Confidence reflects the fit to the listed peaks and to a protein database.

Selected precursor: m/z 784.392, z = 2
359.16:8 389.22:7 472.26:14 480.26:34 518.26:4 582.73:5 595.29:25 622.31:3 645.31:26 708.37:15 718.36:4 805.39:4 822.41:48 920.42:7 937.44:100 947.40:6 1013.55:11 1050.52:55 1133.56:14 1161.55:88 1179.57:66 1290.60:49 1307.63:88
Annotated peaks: y4 at 480.26, y5 +D at 595.29, y6 +L at 708.37, y7 +N at 822.41, y8 +D at 937.44, y9 +I at 1050.52, y10 +T[Formyl] at 1179.57, y11 +Q at 1307.63, b3 +LFQ at 389.22, b4 +T[Formyl] at 518.26, y7-17 at 805.39, y8-17 at 920.42, y10-18 at 1161.55, y11-17 at 1290.60, y11-18^2 at 645.31
Ranked matches:
- LFQT[Formyl]IDNLDYAAR [90%]
Monoisotopic mass: 1566.7678 Da | Share of listed intensity explained: 90% | Bond coverage: 8 of 12 | Precursor neutral mass: 1566.769 Da

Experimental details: Sampled organism(s): Arabidopsis thaliana. The sample: strain: Col-0; time: 2.5 weeks growth; medium: soil, 16 hour photoperiod. Digestion: trypsin. Mass spectrometer: Q Exactive.